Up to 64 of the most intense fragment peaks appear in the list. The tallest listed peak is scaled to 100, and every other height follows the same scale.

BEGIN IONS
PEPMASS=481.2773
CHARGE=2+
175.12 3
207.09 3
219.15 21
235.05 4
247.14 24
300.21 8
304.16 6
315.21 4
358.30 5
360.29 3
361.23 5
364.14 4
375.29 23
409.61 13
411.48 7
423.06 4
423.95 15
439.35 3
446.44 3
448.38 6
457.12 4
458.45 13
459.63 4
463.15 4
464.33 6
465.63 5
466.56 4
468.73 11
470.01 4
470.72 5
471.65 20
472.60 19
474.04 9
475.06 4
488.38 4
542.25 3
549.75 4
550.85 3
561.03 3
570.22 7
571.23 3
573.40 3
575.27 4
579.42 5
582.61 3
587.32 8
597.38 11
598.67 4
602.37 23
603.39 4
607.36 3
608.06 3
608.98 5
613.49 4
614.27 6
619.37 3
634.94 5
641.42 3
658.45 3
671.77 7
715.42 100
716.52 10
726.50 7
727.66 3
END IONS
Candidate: FVLNLAER
Posterior probability: 99%
Mods: none
Chemical formula: C44H72N12O12
Theoretical neutral mass: 960.5393 Da
Explained intensity: 45%
Backbone bonds with an ion: 6 of 7
Precursor neutral mass: 960.540 Da
Assigned peaks: 175.12 [y_1]; 219.15 [a_2]; 247.14 [b_2]; 304.16 [y_2]; 360.29 [b_3]; 375.29 [y_3]; 488.38 [y_4]; 587.32 [b_5]; 602.37 [y_5]; 603.39 [y_5+i]; 641.42 [b_6-NH3]; 658.45 [b_6]; 715.42 [y_6]; 716.52 [y_6+i]

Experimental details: The study covers Bathymodiolus thermophilus and Bathymodiolus azoricus. Sample details: material: gill tissue. Proteolysis: trypsin. Fragments were measured at unit resolution, so match them within 0.5 m/z.